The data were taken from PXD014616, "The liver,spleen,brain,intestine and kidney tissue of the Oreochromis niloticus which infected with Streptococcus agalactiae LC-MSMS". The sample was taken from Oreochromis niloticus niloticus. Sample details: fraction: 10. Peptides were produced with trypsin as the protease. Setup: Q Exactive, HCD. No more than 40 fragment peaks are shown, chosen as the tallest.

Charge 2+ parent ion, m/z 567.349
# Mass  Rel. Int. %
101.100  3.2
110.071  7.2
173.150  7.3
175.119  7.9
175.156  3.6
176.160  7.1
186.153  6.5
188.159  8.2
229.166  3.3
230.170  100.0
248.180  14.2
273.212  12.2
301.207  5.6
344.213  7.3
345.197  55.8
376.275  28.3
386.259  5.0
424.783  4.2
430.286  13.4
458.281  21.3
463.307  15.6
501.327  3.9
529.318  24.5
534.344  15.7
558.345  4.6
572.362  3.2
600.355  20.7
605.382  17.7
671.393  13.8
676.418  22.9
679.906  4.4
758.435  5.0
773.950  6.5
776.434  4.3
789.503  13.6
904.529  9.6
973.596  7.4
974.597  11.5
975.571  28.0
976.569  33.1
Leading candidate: (tmt)-DIAAASK(tmt)
Estimated confidence: confident
Chemical formula: C44[13C]8H90N10[15N]2O15 | Theoretical neutral mass: 1132.6858 Da | Matched intensity: 64% | Cleavages seen: 6 of 6 | Source protein: Trifunctional enzyme subunit alpha, mitochondrial (HADHA, A0A669BR06) | Location: 478-484 | Order taken from the database: none
Fragment ions: [(230.170, "tag ion"), (345.197, "b1"), (376.275, "y1"), (430.286, "a2"), (458.281, "b2"), (463.307, "y2"), (501.327, "a3"), (529.318, "b3"), (534.344, "y3"), (558.345, "precursor-H2O^2"), (572.362, "a4"), (600.355, "b4"), (605.382, "y4"), (671.393, "b5"), (676.418, "y5"), (789.503, "y6")]